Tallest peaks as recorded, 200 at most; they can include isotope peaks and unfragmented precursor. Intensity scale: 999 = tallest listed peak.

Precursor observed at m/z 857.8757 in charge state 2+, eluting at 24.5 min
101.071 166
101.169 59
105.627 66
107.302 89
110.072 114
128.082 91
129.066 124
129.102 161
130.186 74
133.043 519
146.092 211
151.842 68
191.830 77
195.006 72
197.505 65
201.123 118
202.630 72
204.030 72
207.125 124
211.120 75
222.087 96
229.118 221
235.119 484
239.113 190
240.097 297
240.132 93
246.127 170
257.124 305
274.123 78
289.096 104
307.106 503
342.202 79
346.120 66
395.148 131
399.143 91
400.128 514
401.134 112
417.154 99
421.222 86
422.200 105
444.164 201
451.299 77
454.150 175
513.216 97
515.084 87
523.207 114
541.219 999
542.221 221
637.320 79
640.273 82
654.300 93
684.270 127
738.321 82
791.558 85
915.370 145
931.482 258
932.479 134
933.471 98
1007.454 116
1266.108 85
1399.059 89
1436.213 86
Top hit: QQC[Carbamidomethyl]INGVM[Oxidation]NLPHC[Carbamidomethyl]Q [0.99]
Formula: C68H111N23O23S3
Calculated mass: 1713.7385 Da
Mass error: -1.0 ppm
Share of listed intensity explained: 63%
Bond coverage: 7 of 13
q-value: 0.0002
Protein match: Complement factor H (cfhl5, A0ABM3CBB4)
Species: Salmo salar
Assigned peaks:
- 101.071: a1
- 110.072: imm(H)
- 129.066: y1-H2O
- 133.043: imm(C(cam))
- 207.125: int(PH-CO)
- 235.119: int(PH)
- 239.113: b2-H2O
- 240.097: b2-NH3
- 246.127: int(C[Carbamidomethyl]I-CO)
- 257.124: b2
- 274.123: int(C[Carbamidomethyl]I)
- 289.096: y2-H2O
- 307.106: y2
- 395.148: int(PHC[Carbamidomethyl])
- 399.143: b3-H2O
- 400.128: b3-NH3
- 401.134: b3-NH3+i
- 417.154: b3
- 444.164: y3
- 513.216: b4-NH3
- 523.207: y4-H2O
- 541.219: y4
- 542.221: y4+i
- 654.300: y5
- 684.270: b6-NH3
- 915.370: y7

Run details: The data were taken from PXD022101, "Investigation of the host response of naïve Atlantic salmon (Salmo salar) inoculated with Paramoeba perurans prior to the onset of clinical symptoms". Species sampled: Salmo salar. Sample conditions: material: blood serum. The protease used was trypsin. Measured on Q Exactive (HCD).